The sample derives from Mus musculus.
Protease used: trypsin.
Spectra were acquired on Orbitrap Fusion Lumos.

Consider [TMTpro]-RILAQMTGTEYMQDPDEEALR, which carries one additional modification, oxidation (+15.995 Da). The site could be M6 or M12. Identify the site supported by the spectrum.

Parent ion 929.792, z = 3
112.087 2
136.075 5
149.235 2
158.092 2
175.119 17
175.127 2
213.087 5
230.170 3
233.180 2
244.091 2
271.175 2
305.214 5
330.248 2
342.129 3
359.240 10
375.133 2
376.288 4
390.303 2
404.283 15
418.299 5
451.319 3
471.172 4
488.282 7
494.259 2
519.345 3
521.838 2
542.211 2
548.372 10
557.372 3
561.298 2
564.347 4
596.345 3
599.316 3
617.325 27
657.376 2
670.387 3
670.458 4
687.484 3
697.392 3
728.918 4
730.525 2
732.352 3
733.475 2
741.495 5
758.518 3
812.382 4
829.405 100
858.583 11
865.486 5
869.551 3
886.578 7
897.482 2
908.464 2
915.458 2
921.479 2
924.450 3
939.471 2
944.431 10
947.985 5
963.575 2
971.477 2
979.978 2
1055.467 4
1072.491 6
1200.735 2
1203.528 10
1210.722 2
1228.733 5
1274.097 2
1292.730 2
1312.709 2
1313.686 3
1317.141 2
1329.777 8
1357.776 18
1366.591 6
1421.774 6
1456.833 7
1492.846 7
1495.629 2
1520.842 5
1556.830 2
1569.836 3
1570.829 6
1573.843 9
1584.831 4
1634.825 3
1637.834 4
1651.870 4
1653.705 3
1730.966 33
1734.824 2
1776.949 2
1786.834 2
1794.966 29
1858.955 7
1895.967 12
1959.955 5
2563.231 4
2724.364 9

Modification at M6 explains y10 at 1203.528, y11 at 1366.591 and b10 at 1421.774; modification at M12 does not. Position of the modification: M6. Written out: [TMTpro]-RILAQM[Oxidation]TGTEYMQDPDEEALR.

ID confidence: 0.99
Assignments:
mz,ion
112.087,immonium R-NH3
136.075,immonium Y
158.092,y1-NH3
175.119,y1
213.087,internal-DP
244.091,internal-QD
271.175,y2-NH3
305.214,tag ion
342.129,internal-PDE
359.240,y3
375.133,internal-MQD
471.172,internal-PDEE
488.282,y4
542.211,internal-PDEEA
557.372,b2-NH3
596.345,b8++
599.316,y5-H2O
617.325,y5
670.458,b3-NH3
687.484,b3
730.525,a4
732.352,y6
741.495,b4-NH3
758.518,b4
812.382,y7-NH3
829.405,y7
858.583,a5
869.551,b5-NH3
886.578,b5
908.464,p-CH4SO+++
944.431,y8
971.477,b14-NH3++
979.978,b14++
1055.467,y9-NH3
1072.491,y9
1203.528,y10
1228.733,b9-CH4SO
1292.730,b9
1357.776,b10-CH4SO
1366.591,y11
1421.774,b10
1495.629,y12
1520.842,b11-CH4SO
1584.831,b11
1651.870,b12-CH4SO
1653.705,y14